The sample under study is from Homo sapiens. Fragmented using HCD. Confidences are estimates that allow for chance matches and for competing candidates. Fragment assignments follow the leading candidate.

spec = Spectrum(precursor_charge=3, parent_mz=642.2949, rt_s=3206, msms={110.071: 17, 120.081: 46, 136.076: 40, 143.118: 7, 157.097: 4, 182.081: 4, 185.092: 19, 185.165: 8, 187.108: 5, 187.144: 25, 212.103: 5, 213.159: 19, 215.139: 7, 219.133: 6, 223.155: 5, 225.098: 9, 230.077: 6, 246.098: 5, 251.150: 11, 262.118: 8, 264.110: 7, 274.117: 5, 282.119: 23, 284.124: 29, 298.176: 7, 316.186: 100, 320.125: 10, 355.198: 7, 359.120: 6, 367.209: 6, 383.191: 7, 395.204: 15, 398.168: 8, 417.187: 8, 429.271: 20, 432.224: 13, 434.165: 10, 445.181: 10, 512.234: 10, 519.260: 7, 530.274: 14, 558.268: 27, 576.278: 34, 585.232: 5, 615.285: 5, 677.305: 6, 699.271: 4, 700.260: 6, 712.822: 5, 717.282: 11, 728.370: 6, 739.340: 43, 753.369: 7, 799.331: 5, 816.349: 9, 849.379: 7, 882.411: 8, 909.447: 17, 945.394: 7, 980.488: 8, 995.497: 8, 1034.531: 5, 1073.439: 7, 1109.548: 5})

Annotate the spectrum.
182.081,y1+ +Y
432.224,y3+ +HL
519.260,y4+ +S
576.278,y5+ +G
739.340,y6+ +Y
909.447,y8+ +GL
980.488,y9+ +A
320.125,b3+ +DGF
434.165,b4+ +N
717.282,b7+ +PAD
816.349,b8+ +V
945.394,b9+ +E
1073.439,b11+ +AG
558.268,y5-H2O+
585.232,b6-NH3+
699.271,b7-H2O+
700.260,b7-NH3+
799.331,b8-NH3+
212.103,internal NP
223.155,internal HL-CO
225.098,internal SH
251.150,internal HL
262.118,internal FN
264.110,internal GSH-H2O
282.119,internal GSH
284.124,internal PAD
383.191,internal PADV
395.204,internal GSHL
398.168,internal NPAD
445.181,internal YGSH
512.234,internal PADVE
110.071,Imm-H
120.081,Imm-F
136.076,Imm-Y

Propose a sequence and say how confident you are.
DGFNPADVEAGLYGSHLY
P(correct): 99%

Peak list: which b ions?
b3, b4, b7, b8, b9 and b11.

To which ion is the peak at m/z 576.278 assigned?
m/z 576.278 = y5+; the last 5 residues (GSHLY), charge 1+.

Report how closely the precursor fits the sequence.
Theory gives m/z 642.2952; the error is then -0.5 ppm.